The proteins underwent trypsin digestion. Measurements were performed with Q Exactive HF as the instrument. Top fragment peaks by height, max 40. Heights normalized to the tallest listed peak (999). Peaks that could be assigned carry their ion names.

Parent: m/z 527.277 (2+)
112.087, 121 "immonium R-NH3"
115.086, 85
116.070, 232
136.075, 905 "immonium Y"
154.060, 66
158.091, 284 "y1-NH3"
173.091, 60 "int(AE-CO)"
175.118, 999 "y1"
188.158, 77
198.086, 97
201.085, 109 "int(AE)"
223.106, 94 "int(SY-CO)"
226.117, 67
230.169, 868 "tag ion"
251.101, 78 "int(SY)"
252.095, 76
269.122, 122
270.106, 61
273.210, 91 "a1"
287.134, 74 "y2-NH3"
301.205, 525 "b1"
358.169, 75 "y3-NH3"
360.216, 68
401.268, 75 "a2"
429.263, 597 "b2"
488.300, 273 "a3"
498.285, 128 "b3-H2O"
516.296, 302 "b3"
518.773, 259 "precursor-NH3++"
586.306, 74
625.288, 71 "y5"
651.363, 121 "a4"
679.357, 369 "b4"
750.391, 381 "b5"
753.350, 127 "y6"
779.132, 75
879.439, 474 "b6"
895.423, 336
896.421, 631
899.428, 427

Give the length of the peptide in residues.
It has 7 residues.

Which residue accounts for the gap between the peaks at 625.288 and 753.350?
Taking the difference yields 128.062, in agreement with glutamine (Q), residue mass 128.059.

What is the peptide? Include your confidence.
(+229.16)-AQSYAER (prob. 99%)